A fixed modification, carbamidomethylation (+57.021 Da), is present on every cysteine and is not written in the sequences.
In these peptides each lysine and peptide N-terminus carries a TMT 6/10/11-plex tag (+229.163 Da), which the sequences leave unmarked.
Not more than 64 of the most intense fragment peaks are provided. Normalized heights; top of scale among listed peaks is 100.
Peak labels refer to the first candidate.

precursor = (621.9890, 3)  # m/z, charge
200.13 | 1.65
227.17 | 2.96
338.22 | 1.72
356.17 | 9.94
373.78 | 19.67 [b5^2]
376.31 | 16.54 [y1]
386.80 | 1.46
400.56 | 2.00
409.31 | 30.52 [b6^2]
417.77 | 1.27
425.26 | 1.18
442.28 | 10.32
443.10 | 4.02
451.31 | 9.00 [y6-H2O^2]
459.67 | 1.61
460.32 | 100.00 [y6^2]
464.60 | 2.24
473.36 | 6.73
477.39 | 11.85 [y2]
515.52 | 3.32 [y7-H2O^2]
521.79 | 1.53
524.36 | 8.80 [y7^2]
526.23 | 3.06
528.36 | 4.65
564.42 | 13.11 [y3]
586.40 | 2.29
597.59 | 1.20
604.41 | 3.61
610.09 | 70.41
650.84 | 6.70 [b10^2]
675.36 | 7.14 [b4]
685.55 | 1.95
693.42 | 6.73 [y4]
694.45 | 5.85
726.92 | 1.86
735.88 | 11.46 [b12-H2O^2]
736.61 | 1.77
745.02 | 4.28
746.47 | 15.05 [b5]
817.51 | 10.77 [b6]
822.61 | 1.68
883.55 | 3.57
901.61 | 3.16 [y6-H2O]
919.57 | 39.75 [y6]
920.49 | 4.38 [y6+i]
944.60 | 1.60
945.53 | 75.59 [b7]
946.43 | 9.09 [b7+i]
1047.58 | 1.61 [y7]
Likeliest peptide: EMANAAQPEESTK
Certainty: very strong, 99%
Could also be: none
Modified residues: only the fixed ones
Monoisotopic mass: 1862.9450 Da
Precursor mass error: +0.1 ppm
Bonds covered: 8 of 12
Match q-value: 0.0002
Organism: Homo sapiens
Neutral mass: 1862.945 Da
Order not fixed by the main ion series: E1-N4, P8-E9

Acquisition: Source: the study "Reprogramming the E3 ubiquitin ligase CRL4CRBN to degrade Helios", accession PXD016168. This sample is of Homo sapiens origin. Experimental condition: run type: fraction series; strain: Jurkat; material: cells; health: T-cell acute lymphoblastic leukemia cell line; time: 4 hours; tmt channels: vehicle (DMSO) x3, ALV1 1 µM, ALV2 1 µM; fraction: 16. The enzyme used for digestion was trypsin. The mass spectrometer used was Orbitrap Fusion Lumos, with CID as the fragmentation method. Fragments were measured at unit resolution, so match them within 0.5 m/z.